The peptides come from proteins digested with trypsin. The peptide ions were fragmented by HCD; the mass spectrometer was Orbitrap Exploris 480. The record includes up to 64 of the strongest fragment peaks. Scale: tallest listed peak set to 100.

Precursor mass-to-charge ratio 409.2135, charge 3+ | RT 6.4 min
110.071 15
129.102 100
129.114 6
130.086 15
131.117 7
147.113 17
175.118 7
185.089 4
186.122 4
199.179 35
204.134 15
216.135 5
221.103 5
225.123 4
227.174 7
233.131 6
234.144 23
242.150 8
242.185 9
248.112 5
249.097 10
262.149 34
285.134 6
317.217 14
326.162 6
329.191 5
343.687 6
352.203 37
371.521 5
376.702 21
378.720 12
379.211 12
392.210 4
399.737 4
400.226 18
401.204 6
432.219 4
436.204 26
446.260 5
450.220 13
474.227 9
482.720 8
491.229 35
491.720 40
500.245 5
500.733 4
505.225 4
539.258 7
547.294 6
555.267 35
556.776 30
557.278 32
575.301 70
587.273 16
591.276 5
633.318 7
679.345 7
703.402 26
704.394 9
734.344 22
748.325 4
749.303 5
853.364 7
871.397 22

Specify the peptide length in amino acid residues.
10 amino acid residues.

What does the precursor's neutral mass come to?
Evaluating 3 × (m/z − 1.00728) gives 1224.619 Da.

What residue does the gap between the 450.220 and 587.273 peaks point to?
A residue mass of 137.059, that of histidine (H), matches the observed gap of 137.053.

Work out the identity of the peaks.
147.113,y1 +K
234.144,y2 +S
450.220,y4 +SE
587.273,y5 +H
734.344,y6 +F
871.397,y7 +H
436.204,y7 2+
556.776,y9 2+ +LQ
371.521,y9 3+
227.174,b2 +IL
129.102,y1-H2O
130.086,y1-NH3
216.135,y2-H2O
285.134,y5-H2O 2+
491.229,y8-H2O 2+
491.720,y8-NH3 2+
199.179,a2
110.071,Imm-H
557.278,y9 2+ isotope

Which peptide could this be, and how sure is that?
ILQHFHSESK - secure, 99%